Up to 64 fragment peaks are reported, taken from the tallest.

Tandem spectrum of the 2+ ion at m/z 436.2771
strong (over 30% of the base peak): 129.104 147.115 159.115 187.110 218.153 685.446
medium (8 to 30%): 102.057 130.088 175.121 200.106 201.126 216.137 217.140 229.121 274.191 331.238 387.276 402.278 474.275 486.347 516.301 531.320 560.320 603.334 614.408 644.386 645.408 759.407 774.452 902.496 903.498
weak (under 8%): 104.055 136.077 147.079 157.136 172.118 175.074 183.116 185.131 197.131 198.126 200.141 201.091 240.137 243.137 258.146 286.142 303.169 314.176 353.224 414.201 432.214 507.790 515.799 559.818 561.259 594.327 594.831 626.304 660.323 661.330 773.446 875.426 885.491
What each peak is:
175.121: y1
274.191: y2
387.276: y3
486.347: y4
614.408: y5
685.446: y6
187.110: b2
258.146: b3
240.137: b3-H2O
159.115: a2
Candidate sequences:
1. SVAQVIVR, probability 99%
PTMs: none | Precursor error: +12.5 ppm | Intensity explained: 28% | Bond coverage: 6 of 7 | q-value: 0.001 | Order not shown by the fragments: S1-V2
Likely interfering peptide: VSSKEEIEALAK, 3+, precursor 435.25. Ions: y1 147.115, y2 218.153, y3 331.238, y4 402.278, y5 531.320, y7 773.446, y8 902.496

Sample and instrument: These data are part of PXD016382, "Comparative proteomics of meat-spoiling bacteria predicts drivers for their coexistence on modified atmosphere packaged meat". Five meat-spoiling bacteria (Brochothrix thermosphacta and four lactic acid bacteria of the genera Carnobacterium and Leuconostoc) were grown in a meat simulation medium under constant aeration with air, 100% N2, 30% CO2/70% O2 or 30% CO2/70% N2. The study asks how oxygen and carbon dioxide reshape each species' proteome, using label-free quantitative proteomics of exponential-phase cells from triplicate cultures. Recorded for this sample: material: bacterial cells; medium: meat simulation medium; time: exponential growth phase. The peptides result from digestion with trypsin. Instrument: Q Exactive HF-X (fragmentation by HCD).